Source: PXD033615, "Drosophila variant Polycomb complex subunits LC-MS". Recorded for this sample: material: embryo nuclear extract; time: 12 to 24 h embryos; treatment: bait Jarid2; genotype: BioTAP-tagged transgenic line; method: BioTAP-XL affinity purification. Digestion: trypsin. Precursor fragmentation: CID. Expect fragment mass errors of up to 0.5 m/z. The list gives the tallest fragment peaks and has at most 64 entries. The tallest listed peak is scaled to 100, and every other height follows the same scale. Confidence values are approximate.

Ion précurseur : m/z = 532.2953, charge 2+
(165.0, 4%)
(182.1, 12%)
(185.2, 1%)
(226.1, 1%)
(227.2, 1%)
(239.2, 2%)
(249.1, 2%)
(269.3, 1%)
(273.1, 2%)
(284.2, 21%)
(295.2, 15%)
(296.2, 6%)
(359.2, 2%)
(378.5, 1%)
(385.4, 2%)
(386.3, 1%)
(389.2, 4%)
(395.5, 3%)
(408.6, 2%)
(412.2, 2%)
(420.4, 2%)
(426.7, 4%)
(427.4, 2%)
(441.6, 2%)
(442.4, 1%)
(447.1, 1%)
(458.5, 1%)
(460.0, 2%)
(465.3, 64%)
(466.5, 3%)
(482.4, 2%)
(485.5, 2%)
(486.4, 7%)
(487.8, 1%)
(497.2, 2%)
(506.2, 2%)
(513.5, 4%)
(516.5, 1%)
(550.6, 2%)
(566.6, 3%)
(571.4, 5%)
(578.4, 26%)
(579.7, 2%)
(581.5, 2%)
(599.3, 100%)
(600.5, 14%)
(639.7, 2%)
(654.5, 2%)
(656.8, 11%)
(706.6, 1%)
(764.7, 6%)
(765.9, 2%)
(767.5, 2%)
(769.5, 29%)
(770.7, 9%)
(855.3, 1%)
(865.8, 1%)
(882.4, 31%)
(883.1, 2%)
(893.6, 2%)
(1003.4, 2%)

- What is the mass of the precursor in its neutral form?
  1062.576 Da = 2 × (m/z − 1.00728).

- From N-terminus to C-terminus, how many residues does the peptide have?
  9 amino acid residues.

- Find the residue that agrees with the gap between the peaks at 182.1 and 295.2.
  The observed gap, 113.1, agrees with the residue mass of leucine or isoleucine (L/I), 113.1.

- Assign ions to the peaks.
  182.1 = y1 | 295.2 = y2 | 465.3 = y4 | 466.5 = y4 13C | 486.4 = b4 | 571.4 = a5 | 578.4 = y5 | 599.3 = b5 | 600.5 = b5 13C | 769.5 = b7 | 882.4 = b8

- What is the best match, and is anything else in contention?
  GLEWIGIIY, 0.99

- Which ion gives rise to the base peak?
  The ion observed at m/z 599.3 is b5. It represents the first 5 residues (GLEWI), charge 1+.